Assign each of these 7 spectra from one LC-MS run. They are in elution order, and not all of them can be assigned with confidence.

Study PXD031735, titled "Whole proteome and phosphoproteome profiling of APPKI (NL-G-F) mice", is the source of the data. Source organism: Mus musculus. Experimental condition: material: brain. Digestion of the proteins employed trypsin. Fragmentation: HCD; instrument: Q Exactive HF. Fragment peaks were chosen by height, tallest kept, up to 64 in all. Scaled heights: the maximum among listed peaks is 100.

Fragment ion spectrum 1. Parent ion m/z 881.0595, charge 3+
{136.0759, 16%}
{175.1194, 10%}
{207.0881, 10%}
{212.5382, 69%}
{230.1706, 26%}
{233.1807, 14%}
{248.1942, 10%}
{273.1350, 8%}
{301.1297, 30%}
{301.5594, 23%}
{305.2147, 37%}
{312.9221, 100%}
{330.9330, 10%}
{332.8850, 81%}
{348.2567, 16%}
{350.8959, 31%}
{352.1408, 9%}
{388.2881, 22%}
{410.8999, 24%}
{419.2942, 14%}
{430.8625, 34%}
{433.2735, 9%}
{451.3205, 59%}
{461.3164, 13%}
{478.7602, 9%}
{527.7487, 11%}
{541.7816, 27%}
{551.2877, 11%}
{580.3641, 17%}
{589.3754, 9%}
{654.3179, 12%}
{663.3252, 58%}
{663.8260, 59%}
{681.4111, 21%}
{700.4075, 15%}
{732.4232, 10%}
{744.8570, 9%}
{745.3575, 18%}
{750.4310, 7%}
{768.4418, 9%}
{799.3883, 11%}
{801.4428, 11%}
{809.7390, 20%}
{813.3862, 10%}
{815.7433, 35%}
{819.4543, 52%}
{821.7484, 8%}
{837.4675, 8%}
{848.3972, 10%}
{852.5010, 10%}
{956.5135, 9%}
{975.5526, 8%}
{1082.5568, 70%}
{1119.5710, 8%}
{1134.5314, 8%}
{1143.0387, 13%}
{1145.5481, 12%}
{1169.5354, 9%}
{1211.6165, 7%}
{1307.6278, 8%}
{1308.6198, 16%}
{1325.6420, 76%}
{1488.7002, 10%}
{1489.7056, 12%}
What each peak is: [(136.08, "Y immonium"), (305.21, "intact tag"), (451.32, "y1"), (461.32, "b1"), (527.75, "y6-H3PO4++"), (541.78, "b6++"), (580.36, "y2"), (589.38, "b2"), (654.32, "b8-H2O++"), (663.33, "b8++"), (663.83, "b8++ isotope"), (681.41, "y3"), (700.41, "b3-NH3"), (744.86, "b9++"), (745.36, "b9++ isotope"), (750.43, "y4-H3PO4"), (813.39, "b10++"), (1082.56, "b6"), (1307.63, "b8-H2O"), (1308.62, "b8-NH3"), (1325.64, "b8"), (1488.70, "b9"), (1489.71, "b9 isotope")]
Match: [TMTpro]-RQQYSDQDYHS[Phospho]S[Phospho]TEK[TMTpro] via the M+1 peak [very high]

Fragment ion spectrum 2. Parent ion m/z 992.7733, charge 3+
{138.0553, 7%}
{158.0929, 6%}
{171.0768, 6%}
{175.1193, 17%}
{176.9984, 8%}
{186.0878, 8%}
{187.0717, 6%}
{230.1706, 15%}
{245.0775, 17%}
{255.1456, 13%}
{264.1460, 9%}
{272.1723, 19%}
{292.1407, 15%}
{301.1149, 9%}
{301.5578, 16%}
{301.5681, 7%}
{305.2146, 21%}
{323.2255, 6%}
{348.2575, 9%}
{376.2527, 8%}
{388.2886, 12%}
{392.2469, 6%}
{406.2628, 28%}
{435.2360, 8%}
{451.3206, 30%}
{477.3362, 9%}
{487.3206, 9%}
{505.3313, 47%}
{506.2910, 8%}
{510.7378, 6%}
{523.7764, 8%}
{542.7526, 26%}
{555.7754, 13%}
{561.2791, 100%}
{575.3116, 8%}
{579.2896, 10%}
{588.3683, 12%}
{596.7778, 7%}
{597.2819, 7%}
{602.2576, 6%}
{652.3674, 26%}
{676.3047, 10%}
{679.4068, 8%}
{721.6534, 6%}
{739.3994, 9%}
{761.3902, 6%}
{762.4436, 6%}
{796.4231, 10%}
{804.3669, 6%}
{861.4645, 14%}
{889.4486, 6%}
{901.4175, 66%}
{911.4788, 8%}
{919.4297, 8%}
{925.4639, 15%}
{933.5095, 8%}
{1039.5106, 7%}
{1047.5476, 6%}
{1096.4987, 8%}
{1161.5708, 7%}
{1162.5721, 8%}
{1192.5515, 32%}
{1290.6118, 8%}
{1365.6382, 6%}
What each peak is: [(158.09, "y1-NH3"), (175.12, "y1"), (186.09, "int NA"), (187.07, "int GE"), (245.08, "int DE"), (255.15, "y2-NH3"), (272.17, "y2"), (292.14, "int PGH"), (301.11, "int GEN"), (305.21, "intact tag"), (406.26, "b1"), (435.24, "y3"), (477.34, "a2"), (487.32, "b2-H2O"), (505.33, "b2"), (561.28, "y5-H3PO4"), (588.37, "b3-CH4SO"), (596.78, "y11-H3PO4++"), (597.28, "y11-H3PO4++ isotope"), (652.37, "b3"), (676.30, "y6-H3PO4"), (739.40, "b4"), (796.42, "b5"), (804.37, "y7-H3PO4"), (861.46, "b6-CH4SO"), (901.42, "y8-H3PO4"), (925.46, "b6"), (1039.51, "b7"), (1161.57, "b9-CH4SO"), (1162.57, "b9-CH4SO isotope"), (1192.55, "y11-H3PO4"), (1290.61, "b10-CH4SO")]
Match: [TMTpro]-TVM[Oxidation]SGENADEASTAPGHPQDGS[Phospho]YPR via the M+2 peak [very high]

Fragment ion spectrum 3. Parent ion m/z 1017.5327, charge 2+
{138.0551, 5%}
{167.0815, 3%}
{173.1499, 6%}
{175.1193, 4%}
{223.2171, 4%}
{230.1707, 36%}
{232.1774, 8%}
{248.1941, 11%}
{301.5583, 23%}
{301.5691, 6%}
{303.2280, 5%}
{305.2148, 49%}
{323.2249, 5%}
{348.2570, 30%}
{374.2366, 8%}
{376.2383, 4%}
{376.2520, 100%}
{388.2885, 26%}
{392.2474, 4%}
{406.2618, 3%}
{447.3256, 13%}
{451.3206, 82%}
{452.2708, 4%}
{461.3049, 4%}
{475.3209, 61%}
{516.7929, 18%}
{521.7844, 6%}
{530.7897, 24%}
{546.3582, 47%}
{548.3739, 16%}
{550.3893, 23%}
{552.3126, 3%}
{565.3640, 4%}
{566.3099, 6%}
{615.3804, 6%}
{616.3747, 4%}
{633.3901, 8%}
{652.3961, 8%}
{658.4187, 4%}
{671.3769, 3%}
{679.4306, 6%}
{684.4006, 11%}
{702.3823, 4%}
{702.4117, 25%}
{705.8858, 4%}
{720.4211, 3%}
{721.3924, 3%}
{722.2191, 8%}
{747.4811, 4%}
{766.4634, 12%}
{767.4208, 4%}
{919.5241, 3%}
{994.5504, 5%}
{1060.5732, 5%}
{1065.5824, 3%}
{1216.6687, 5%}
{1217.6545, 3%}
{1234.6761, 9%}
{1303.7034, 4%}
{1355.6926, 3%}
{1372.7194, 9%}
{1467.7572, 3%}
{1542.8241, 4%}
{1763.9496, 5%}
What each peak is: [(305.21, "intact tag"), (348.26, "a1"), (376.25, "b1"), (447.33, "a2"), (451.32, "y1"), (475.32, "b2"), (546.36, "b3"), (550.39, "y2"), (615.38, "b4-H2O"), (633.39, "b4"), (679.43, "y3"), (702.41, "b5-H3PO4"), (766.46, "y4"), (994.55, "y6"), (1065.58, "y7")]
Match: [TMTpro]-AVASS[Phospho]PAANNSEVK[TMTpro] via the M+1 peak [very high]

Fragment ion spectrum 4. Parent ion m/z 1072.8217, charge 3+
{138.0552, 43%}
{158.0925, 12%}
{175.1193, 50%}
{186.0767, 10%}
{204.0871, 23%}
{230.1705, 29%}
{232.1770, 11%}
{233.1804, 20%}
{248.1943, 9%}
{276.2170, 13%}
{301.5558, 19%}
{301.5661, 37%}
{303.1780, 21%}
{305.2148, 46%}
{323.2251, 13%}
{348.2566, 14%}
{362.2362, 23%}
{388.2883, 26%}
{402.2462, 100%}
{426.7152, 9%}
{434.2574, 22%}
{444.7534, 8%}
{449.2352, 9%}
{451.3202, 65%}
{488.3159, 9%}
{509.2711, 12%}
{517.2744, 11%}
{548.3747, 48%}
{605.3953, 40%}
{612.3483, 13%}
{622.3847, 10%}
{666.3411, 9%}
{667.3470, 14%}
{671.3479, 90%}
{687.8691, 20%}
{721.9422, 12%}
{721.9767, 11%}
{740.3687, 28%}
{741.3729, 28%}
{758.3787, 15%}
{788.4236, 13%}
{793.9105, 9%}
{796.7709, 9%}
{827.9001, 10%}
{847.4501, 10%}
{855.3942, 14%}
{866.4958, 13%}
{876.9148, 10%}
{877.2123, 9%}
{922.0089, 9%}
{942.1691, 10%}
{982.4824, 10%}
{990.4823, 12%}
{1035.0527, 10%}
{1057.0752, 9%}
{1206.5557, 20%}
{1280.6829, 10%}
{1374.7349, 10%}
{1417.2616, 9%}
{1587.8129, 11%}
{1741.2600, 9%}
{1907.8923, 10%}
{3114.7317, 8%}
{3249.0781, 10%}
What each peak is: [(158.09, "y1-NH3"), (175.12, "y1"), (303.18, "y2"), (305.21, "intact tag"), (362.24, "b1"), (402.25, "y3"), (509.27, "b2"), (517.27, "y4"), (671.35, "y6"), (687.87, "y10-H3PO4++"), (740.37, "y7-H3PO4"), (741.37, "y7-H3PO4 isotope"), (788.42, "b5-CH4SO"), (793.91, "y12-H3PO4++"), (847.45, "int PDSK[TMTpro]D"), (855.39, "y8-H3PO4"), (990.48, "b7-CH4SO"), (1206.56, "b9-CH4SO"), (1374.73, "y10-H3PO4")]
Match: [TMTpro]-GM[Oxidation]TNQSDTDNFPDSK[TMTpro]DS[Phospho]PGDVQR via the M+1 peak [moderate]; or [TMTpro]-GM[Oxidation]TNQSDTDNFPDS[Phospho]K[TMTpro]DSPGDVQR via the M+1 peak [very low]
The site of the modification is ambiguous.

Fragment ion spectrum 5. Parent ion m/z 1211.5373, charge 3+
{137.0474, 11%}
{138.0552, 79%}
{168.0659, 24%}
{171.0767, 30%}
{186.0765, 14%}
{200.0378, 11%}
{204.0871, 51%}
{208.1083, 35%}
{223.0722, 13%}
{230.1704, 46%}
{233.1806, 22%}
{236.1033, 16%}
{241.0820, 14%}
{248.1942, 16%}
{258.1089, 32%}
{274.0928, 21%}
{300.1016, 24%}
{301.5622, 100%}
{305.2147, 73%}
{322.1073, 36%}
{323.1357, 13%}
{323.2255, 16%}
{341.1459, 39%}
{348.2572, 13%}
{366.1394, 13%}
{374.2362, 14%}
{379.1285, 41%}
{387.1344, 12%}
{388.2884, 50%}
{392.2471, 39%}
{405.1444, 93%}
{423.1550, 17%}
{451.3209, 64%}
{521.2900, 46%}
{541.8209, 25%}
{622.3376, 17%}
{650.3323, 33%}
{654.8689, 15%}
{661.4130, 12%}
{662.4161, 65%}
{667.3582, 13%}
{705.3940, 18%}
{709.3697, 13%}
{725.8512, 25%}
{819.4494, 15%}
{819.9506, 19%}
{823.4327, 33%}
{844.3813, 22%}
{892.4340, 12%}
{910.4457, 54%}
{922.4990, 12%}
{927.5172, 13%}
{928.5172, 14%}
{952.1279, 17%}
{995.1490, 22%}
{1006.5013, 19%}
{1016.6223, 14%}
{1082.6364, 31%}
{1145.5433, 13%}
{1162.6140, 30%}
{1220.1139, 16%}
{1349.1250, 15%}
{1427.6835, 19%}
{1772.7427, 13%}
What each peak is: [(305.21, "intact tag"), (322.11, "y3-H3PO4"), (392.25, "b1"), (423.16, "y4-H3PO4"), (521.29, "b2"), (541.82, "b4++"), (622.34, "a3"), (650.33, "b3"), (654.87, "b6++"), (705.39, "b7++"), (819.45, "b9++"), (819.95, "b9++ isotope"), (1082.64, "b4"), (1427.68, "b20++")]
Match: [TMTpro]-SEEK[TMTpro]PETVEEEDRAAEATEDQETS[Phospho]M[Oxidation]S via the M+1 peak [moderate]; or [TMTpro]-SEEK[TMTpro]PETVEEEDRAAEATEDQET[Phospho]SM[Oxidation]S via the M+1 peak [very low]
The site of the modification is ambiguous.

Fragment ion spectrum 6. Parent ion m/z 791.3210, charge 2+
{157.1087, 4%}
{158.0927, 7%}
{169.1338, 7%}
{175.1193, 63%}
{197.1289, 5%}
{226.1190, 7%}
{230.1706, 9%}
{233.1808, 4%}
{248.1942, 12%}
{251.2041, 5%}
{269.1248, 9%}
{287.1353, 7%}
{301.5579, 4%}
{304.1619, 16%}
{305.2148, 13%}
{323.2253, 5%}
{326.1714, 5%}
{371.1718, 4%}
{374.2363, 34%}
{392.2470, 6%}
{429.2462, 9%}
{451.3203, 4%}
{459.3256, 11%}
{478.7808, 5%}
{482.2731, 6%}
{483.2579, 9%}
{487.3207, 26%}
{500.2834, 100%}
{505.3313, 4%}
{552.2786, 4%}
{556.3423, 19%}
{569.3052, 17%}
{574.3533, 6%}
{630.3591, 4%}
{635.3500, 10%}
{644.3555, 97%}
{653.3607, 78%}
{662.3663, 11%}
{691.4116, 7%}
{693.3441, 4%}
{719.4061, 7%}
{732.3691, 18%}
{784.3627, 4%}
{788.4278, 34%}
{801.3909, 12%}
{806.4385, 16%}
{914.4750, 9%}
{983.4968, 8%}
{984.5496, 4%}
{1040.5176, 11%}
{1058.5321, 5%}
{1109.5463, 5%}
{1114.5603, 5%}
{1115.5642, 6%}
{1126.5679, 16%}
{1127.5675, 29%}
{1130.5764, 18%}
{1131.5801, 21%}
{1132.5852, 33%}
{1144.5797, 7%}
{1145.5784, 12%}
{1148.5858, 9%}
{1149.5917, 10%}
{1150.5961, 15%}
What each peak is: [(157.11, "y1-H2O"), (158.09, "y1-NH3"), (175.12, "y1"), (287.14, "y2-NH3"), (304.16, "y2"), (305.21, "intact tag"), (326.17, "int PVE"), (392.25, "b1"), (482.27, "y4-H2O"), (483.26, "y4-NH3"), (487.32, "b2-H2O"), (500.28, "y4"), (505.33, "b2"), (569.31, "y5-H3PO4"), (574.35, "b3-H3PO4")]
Match: [TMTpro]-SLS[Phospho]Y[Phospho]S[Phospho]PVER [high]

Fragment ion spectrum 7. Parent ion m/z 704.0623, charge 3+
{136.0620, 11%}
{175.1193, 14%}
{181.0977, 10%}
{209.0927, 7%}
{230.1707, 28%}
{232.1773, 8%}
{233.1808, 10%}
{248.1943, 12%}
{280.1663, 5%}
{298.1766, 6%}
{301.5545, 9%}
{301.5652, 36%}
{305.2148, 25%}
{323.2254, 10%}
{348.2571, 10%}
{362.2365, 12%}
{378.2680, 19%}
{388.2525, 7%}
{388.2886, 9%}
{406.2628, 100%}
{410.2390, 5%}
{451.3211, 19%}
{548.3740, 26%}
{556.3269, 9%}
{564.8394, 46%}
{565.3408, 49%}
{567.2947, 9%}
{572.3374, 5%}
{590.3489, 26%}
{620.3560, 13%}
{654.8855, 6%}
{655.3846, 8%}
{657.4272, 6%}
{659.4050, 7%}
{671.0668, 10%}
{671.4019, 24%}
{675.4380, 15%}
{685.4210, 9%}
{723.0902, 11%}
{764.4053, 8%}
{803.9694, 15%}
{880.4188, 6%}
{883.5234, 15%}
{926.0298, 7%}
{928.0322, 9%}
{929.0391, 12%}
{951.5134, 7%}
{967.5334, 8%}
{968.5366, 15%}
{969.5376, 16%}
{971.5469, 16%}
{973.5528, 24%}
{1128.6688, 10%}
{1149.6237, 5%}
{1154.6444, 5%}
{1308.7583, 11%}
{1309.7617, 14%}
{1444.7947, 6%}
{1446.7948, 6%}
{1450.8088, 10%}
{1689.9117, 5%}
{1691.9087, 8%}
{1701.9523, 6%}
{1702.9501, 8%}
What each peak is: [(280.17, "int PSL-H2O"), (298.18, "int PSL"), (305.21, "intact tag"), (378.27, "a1"), (406.26, "b1"), (451.32, "y1"), (548.37, "y2"), (556.33, "y7-NH3++"), (564.84, "y7++"), (565.34, "y7++ isotope"), (572.34, "b3-H2O"), (590.35, "b3"), (654.89, "y9-H3PO4++"), (655.38, "y9-H3PO4++ isotope"), (659.41, "y3-H2O"), (671.07, "precursor-H3PO4+++"), (671.40, "precursor-H3PO4+++ isotope"), (685.42, "b4-H2O"), (883.52, "b6-H3PO4"), (1128.67, "y7"), (1308.76, "y9-H3PO4"), (1309.76, "y9-H3PO4 isotope")]
Match: [TMTpro]-TPSLPT[Phospho]PPTREPK[TMTpro] via the M+1 peak [high]